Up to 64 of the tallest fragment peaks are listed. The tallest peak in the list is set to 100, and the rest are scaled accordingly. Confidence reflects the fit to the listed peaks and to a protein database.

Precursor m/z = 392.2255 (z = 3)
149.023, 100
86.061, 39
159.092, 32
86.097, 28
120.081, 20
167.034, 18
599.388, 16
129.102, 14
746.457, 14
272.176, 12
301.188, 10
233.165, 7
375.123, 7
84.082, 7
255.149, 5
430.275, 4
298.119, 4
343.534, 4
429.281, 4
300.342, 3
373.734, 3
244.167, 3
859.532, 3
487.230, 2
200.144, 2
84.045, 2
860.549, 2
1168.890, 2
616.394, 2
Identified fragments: 244.167 [y(2) +PK] | 301.188 [y(3) +G] | 429.281 [y(4) +K] | 599.388 [y(6) +GI] | 746.457 [y(7) +F] | 373.734 [y(7)^2+] | 859.532 [y(8) +L] | 430.275 [y(8)^2+] | 129.102 [y(1)-H2O] | 298.119 [b(2)-H2O] | 84.082 [immonium K-NH3] | 86.097 [immonium L/I] | 120.081 [immonium F] | 159.092 [immonium W]
Best match: (+42.01)-SWLFGIKGPK, probability 0.99
Mods: acetylation on the N-terminus | Molecular formula: C58H87N13O13 | Calculated mass: 1173.6546 Da | Precursor mass error: +0.0 ppm | Explained intensity: 44% | Bonds covered: 6 of 9 | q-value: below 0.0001 | Measured neutral mass: 1173.655 Da | Order not shown by the fragments: S1-W2, G5-I6, P9-K10

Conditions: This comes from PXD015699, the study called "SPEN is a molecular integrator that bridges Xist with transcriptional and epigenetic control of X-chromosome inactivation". Sample from Mus musculus. Sample details: material: nuclear extract; extract: GFP-trap immunoprecipitate. Digestion was done with trypsin. Instrument: Q Exactive HF-X; fragmentation: HCD.